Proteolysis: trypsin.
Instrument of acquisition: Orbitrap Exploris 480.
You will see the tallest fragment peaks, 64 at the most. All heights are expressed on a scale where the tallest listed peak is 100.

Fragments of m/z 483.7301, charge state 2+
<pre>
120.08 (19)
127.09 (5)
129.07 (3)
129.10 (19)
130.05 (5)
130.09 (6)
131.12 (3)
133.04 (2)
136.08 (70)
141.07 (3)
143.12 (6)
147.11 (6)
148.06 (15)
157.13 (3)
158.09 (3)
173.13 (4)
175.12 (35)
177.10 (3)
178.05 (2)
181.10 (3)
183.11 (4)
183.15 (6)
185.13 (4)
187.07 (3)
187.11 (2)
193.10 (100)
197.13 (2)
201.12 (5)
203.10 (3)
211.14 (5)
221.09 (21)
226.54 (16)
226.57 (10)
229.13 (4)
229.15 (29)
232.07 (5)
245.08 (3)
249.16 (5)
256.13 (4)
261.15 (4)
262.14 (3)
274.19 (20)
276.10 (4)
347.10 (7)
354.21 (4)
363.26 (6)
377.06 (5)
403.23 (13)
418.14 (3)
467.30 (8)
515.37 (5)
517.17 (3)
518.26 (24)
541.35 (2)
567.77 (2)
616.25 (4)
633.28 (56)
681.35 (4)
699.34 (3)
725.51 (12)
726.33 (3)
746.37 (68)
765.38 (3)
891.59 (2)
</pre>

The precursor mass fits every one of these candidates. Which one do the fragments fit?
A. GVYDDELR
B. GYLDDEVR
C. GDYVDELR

The answer is B. Compare the matched b and y ions: 1 for A, 7 for B and 1 for C.

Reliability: 0.99
Ions assigned: [(193.10, "a2"), (136.08, "Y immonium"), (746.37, "y6"), (633.28, "y5"), (175.12, "y1"), (518.26, "y4"), (221.09, "b2"), (274.19, "y2"), (403.23, "y3"), (158.09, "y1-17"), (245.08, "int. DE")]